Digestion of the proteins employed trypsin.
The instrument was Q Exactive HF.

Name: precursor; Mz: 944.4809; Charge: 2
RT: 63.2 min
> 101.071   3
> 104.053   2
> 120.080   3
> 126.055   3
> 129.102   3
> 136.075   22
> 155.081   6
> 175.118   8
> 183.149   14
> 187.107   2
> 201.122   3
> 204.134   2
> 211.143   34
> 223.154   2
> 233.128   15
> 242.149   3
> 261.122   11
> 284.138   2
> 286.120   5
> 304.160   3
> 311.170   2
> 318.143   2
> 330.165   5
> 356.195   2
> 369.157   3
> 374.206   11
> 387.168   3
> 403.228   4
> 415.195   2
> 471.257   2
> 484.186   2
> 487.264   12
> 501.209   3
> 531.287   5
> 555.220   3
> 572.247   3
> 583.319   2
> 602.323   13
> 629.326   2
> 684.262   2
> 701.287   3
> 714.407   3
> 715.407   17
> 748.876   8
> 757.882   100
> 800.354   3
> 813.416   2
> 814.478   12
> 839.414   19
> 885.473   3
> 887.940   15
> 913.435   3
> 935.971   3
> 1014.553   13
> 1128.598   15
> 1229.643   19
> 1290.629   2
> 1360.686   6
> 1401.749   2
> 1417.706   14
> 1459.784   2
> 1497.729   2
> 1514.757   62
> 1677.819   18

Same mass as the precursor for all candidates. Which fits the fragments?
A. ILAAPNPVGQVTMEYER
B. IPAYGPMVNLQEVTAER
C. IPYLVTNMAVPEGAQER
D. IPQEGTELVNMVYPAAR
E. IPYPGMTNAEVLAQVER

E (IPYPGMTNAEVLAQVER). The matched b and y ions number 3 for A, 6 for B, 9 for C, 5 for D and 20 for E.

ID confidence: 0.99
What each peak is: y1 +R at 175.118 | y2 +E at 304.160 | y3 +V at 403.228 | y4 +Q at 531.287 | y5 +A at 602.323 | y6 +L at 715.407 | y7 +V at 814.478 | y9 +AE at 1014.553 | y10 +N at 1128.598 | y11 +T at 1229.643 | y12 +M at 1360.686 | y13 +G at 1417.706 | y14 +P at 1514.757 | y14 2+ at 757.882 | y15 +Y at 1677.819 | y15 2+ at 839.414 | y16 2+ +P at 887.940 | b2 +IP at 211.143 | b3 +Y at 374.206 | b4 +P at 471.257 | y14-NH3 at 1497.729 | y14-H2O 2+ at 748.876 | b3-H2O at 356.195 | a2 at 183.149 | parent-NH3 2+ at 935.971 | int. PG at 155.081 | int. PY-CO at 233.128 | int. PY at 261.122 | int. PGM at 286.120 | int. YPG at 318.143 | int. PGMT at 387.168 | int. PYPG at 415.195 | int. PGMTN at 501.209 | int. PGMTNA at 572.247 | Imm-Q at 101.071 | Imm-M at 104.053 | Imm-Y at 136.075